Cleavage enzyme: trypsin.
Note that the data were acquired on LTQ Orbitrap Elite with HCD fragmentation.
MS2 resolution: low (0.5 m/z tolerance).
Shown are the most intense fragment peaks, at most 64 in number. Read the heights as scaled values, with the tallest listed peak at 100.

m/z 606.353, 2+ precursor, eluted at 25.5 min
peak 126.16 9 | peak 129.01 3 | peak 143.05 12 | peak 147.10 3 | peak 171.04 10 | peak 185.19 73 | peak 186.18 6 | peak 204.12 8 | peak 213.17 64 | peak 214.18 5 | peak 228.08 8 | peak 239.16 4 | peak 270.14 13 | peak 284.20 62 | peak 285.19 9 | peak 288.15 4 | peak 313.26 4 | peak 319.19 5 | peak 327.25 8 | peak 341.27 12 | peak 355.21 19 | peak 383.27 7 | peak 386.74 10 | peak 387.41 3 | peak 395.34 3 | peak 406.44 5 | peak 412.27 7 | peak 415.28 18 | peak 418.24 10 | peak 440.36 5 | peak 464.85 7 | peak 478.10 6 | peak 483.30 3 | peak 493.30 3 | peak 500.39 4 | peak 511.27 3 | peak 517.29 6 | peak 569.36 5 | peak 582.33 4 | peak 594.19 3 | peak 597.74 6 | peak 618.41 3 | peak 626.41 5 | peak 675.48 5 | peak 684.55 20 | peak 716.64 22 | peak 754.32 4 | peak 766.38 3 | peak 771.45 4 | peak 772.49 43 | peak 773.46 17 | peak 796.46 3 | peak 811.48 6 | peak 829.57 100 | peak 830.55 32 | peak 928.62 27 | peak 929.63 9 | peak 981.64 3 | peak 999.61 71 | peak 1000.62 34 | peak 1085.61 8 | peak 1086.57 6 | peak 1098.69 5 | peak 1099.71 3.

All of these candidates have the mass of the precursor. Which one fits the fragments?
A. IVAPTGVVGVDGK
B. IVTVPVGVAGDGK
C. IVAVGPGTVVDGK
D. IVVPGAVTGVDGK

C
Matched b and y ions stand at 12 for A, 7 for B, 21 for C and 10 for D.

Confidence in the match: almost certain, 99%
Peaks accounted for:
- 147.10: y1
- 204.12: y2
- 319.19: y3
- 418.24: y4
- 517.29: y5
- 618.41: y6
- 675.48: y7
- 772.49: y8
- 386.74: y8++
- 829.57: y9
- 415.28: y9++
- 928.62: y10
- 464.85: y10++
- 999.61: y11
- 1098.69: y12
- 213.17: b2
- 284.20: b3
- 383.27: b4
- 440.36: b5
- 811.48: y9-H2O
- 981.64: y11-H2O
- 185.19: a2
- 355.21: a4
- 412.27: a5
- 773.46: y8 M+1
- 830.55: y9 M+1
- 929.63: y10 M+1
- 1000.62: y11 M+1
- 1099.71: y12 M+1